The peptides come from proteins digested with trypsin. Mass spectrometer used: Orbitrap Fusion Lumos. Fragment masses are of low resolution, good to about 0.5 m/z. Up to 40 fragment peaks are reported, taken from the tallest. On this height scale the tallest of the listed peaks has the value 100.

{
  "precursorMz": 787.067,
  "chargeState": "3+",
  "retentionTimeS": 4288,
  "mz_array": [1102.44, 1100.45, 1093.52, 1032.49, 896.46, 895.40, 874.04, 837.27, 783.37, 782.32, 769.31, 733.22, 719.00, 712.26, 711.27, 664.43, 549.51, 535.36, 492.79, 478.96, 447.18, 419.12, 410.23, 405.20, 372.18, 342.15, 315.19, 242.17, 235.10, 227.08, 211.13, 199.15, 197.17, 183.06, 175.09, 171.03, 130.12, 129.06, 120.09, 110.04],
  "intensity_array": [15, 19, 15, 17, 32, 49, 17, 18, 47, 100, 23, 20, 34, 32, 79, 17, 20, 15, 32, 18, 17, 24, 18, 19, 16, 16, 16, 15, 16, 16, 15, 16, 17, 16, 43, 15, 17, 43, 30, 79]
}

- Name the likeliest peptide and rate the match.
  KGEQGISHFITEHIAPFYER
P(correct): 99%
Also possible: none found

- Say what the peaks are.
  {"imm. H": 110.04, "imm. F": 120.09, "y_1": 175.09, "b_3": 315.19, "b_8^2": 419.12, "b_9^2": 492.79, "b_10^2": 549.51, "b_12^2": 664.43, "y_5": 711.27, "y_5 isotope": 712.26, "b_13^2": 733.22, "y_6": 782.32, "y_6 isotope": 783.37, "b_8": 837.27, "y_14^2": 874.04, "y_7": 895.40, "y_7 isotope": 896.46, "y_8": 1032.49, "b_19^2": 1093.52}

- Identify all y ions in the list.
  y1, y5, y6, y7, y8 and y14.